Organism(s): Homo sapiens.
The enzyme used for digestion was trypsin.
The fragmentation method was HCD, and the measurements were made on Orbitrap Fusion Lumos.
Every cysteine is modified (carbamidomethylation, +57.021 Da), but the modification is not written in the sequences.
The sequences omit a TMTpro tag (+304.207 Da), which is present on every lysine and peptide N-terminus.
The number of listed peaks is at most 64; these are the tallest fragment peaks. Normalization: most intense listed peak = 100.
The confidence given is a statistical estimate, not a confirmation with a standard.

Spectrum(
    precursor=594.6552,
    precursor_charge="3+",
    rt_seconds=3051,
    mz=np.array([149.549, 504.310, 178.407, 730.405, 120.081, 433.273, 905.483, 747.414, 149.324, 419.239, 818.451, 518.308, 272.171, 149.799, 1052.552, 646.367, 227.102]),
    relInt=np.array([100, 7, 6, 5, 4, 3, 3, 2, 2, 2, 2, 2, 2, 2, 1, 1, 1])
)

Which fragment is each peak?
m/z 272.171: y2+
m/z 419.239: y3+
m/z 518.308: y4+
m/z 646.367: y5+
m/z 747.414: y6+
m/z 818.451: y7+
m/z 905.483: y8+
m/z 1052.552: y9+
m/z 433.273: b1+
m/z 504.310: b2+
m/z 730.405: b4+
m/z 120.081: F immonium

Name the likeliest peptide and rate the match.
QAPEFSATQVFPR [near certain]

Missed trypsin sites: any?
No.

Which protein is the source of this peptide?
Tubulin-specific chaperone D (TBCD, Q9BTW9), residues 593 to 605.

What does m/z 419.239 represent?
The peak at m/z 419.239 belongs to y3+, i.e. the last 3 residues (FPR), charge 1+.